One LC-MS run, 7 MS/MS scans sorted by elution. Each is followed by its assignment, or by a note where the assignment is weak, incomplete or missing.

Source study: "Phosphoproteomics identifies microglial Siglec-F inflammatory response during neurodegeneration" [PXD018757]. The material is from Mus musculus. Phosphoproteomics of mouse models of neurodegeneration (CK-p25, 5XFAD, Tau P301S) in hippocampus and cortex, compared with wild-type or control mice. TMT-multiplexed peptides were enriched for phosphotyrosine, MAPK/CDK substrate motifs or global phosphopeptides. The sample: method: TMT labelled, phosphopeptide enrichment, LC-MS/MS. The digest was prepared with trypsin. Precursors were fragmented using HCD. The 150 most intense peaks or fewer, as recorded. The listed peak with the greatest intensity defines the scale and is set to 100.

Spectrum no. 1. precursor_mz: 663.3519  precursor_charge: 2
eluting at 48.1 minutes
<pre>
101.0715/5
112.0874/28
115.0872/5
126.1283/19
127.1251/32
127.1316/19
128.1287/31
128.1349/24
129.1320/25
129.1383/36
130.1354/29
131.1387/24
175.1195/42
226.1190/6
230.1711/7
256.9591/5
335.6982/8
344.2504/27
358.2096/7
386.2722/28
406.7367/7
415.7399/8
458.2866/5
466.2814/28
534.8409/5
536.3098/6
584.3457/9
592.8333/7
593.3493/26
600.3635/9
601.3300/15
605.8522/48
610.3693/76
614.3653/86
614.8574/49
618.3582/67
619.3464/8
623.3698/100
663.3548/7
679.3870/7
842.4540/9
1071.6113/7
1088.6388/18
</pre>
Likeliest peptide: no peptide assigned
Observed mass: 1324.689 Da

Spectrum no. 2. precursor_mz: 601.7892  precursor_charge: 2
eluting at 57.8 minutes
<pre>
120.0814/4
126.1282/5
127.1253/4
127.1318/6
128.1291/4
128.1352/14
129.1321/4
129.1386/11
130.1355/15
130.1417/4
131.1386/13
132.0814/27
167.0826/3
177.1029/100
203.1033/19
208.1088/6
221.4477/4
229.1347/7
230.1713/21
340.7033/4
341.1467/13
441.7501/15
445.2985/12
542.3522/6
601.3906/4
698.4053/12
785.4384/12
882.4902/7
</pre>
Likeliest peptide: unidentified
Observed mass: 1201.564 Da

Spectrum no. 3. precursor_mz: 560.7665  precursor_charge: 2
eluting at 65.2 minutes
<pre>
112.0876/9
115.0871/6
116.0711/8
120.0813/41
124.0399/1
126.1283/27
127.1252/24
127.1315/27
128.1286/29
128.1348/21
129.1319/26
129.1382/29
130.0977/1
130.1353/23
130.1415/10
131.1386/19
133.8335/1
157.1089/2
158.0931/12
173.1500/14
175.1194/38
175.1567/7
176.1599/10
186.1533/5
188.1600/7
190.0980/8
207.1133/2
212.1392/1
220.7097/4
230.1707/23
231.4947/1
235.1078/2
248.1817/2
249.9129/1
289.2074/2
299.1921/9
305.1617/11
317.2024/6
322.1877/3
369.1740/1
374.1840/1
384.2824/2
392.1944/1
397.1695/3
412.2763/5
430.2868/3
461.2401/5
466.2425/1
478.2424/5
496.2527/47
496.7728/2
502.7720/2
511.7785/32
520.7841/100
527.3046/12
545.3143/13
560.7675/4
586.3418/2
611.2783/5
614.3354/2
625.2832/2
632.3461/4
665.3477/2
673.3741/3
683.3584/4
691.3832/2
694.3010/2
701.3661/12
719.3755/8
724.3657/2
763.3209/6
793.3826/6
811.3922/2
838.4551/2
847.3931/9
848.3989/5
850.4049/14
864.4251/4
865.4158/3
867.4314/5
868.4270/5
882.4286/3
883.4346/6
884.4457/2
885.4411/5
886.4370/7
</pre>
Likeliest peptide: (+229.16)-S(+79.97)IDSSFR
Estimated confidence: probable
Modified residues: a TMT 6/10/11-plex tag on the N-terminus and phosphorylation on S1
Molecular formula: C42[13C]4H75N11[15N]O18P
Theoretical neutral mass: 1119.5164 Da
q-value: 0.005
Observed mass: 1119.518 Da
Peak assignments: 175.1194 y1, 322.1877 y2, 496.2527 y4, 611.2783 y5, 724.3657 y6, 397.1695 b1, 625.2832 b3, 157.1089 y1-H2O, 158.0931 y1-NH3, 305.1617 y2-NH3, 392.1944 y3-NH3, 478.2424 y4-H2O, 412.2763 b2-H3PO4, 527.3046 b3-H3PO4, 614.3354 b4-H3PO4, 694.3010 b4-H2O, 701.3661 b5-H3PO4, 369.1740 a1, 511.7785 p-H3PO4^2+, 560.7675 p^2+, 112.0876 immonium R-NH3, 120.0813 immonium F, 230.1707 intact tag, 126.1283 reporter ion, 127.1252 reporter ion, 127.1315 reporter ion, 128.1286 reporter ion, 128.1348 reporter ion, 129.1319 reporter ion, 129.1382 reporter ion, 130.1353 reporter ion, 130.1415 reporter ion, 131.1386 reporter ion

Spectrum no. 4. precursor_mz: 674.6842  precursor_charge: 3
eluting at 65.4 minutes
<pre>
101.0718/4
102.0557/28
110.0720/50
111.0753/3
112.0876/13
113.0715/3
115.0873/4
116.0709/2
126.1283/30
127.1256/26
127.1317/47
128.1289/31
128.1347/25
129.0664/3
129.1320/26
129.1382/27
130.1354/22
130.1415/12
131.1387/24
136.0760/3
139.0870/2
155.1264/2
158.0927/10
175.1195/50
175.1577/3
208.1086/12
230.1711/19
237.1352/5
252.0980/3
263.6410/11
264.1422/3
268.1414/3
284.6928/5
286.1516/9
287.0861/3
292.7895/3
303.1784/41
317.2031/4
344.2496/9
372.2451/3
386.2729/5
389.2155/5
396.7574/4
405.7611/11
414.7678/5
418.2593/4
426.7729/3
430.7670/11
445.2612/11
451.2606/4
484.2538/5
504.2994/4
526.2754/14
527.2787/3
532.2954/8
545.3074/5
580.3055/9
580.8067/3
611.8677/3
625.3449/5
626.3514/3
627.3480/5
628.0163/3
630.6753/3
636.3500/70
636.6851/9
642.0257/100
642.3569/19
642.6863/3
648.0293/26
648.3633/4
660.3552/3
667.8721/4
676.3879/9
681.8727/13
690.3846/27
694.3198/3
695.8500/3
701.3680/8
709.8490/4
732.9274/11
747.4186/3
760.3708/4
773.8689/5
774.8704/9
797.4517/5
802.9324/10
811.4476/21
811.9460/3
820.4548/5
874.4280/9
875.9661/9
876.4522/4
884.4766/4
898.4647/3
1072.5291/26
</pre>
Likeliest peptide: (+229.16)-RLS(+79.97)QRPTAEELEQR
Estimated confidence: probable
Modified residues: a TMT 6/10/11-plex tag on the N-terminus and phosphorylation on S3
Molecular formula: C78[13C]4H142N26[15N]O30P
Theoretical neutral mass: 2021.0258 Da
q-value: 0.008
Observed mass: 2021.031 Da
Peak assignments: 175.1195 y1, 303.1784 y2, 545.3074 y4, 874.4280 y7, 1072.5291 y9, 386.2729 b1, 158.0927 y1-NH3, 286.1516 y2-NH3, 284.6928 b3-H3PO4^2+, 426.7729 b5-H3PO4^2+, 690.3846 b10-H3PO4^2+, 811.4476 b12-H3PO4^2+, 642.0257 p-H3PO4^3+, 101.0718 immonium Q, 102.0557 immonium E, 112.0876 immonium R-NH3, 230.1711 intact tag, 126.1283 reporter ion, 127.1256 reporter ion, 127.1317 reporter ion, 128.1289 reporter ion, 128.1347 reporter ion, 129.1320 reporter ion, 129.1382 reporter ion, 130.1354 reporter ion, 130.1415 reporter ion, 131.1387 reporter ion, 642.3569 p-H3PO4^3+ isotope, 642.6863 p-H3PO4^3+ 2nd isotope, 811.9460 b12-H3PO4^2+ isotope

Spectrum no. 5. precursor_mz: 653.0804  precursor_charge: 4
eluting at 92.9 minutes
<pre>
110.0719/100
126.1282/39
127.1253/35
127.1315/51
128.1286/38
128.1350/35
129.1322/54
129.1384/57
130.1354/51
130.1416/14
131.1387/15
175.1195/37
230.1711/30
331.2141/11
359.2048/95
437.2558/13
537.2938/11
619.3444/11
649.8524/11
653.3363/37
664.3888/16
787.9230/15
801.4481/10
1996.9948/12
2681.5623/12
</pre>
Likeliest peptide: no reliable match
Observed mass: 2608.292 Da

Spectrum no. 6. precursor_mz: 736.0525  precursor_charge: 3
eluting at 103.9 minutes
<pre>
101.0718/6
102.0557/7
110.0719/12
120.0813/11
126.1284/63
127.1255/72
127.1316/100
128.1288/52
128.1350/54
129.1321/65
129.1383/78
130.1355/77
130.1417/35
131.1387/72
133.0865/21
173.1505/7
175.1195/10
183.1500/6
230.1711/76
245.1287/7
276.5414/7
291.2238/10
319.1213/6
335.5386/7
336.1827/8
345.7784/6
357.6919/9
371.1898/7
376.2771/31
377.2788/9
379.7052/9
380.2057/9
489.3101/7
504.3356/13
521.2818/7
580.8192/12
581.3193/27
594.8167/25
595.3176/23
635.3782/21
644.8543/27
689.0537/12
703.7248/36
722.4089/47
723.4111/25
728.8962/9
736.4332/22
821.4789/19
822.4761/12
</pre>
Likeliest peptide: (+229.16)-S(+79.97)TSRDVSPFVVSMQK(+229.16)
Estimated confidence: unlikely
Next best: (+229.16)-STS(+79.97)RDVSPFVVSMQK(+229.16) - unlikely; (+229.16)-STSRDVS(+79.97)PFVVSMQK(+229.16) - unlikely; (+229.16)-ST(+79.97)SRDVSPFVVSMQK(+229.16) - unlikely
Observed mass: 2205.136 Da
Peak assignments, taking the likeliest candidate: 376.2771 y1, 504.3356 y2, 635.3782 y3, 722.4089 y4, 821.4789 y5, 379.7052 b5-H3PO4^2+, 521.2818 b8-H3PO4^2+, 594.8167 b9-H3PO4^2+, 101.0718 immonium Q, 120.0813 immonium F, 230.1711 intact tag, 126.1284 reporter ion, 127.1255 reporter ion, 127.1316 reporter ion, 128.1288 reporter ion, 128.1350 reporter ion, 129.1321 reporter ion, 129.1383 reporter ion, 130.1355 reporter ion, 130.1417 reporter ion, 131.1387 reporter ion, 377.2788 y1 isotope, 380.2057 b5-H3PO4^2+ isotope, 595.3176 b9-H3PO4^2+ isotope, 723.4111 y4 isotope, 822.4761 y5 isotope

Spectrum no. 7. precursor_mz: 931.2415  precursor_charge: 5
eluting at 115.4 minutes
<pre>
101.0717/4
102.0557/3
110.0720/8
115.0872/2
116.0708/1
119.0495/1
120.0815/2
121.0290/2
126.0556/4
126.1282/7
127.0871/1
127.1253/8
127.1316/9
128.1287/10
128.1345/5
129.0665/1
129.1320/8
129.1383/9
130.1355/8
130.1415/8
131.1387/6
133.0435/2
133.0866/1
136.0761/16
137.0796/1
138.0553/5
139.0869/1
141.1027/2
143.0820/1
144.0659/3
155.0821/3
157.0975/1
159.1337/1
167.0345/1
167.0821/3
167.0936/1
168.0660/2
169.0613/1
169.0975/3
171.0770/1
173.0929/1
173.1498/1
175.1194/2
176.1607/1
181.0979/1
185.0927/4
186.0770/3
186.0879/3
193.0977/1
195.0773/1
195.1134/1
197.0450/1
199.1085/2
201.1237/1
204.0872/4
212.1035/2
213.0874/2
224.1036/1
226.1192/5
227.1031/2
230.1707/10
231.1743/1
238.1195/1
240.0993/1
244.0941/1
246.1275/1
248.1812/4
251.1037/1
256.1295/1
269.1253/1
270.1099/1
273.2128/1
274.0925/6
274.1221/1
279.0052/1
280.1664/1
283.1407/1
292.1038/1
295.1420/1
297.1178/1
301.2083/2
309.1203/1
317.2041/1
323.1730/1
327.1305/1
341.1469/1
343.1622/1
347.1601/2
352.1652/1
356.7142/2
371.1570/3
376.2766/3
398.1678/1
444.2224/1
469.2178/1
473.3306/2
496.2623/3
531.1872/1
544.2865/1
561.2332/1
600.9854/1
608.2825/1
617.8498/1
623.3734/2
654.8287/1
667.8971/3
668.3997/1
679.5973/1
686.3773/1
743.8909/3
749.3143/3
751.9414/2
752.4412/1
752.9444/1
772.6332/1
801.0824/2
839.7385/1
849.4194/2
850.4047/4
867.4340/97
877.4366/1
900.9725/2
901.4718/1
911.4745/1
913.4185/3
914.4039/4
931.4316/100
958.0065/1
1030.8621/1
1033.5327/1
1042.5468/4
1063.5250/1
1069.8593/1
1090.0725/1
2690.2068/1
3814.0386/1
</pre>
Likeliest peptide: unknown
Observed mass: 4651.171 Da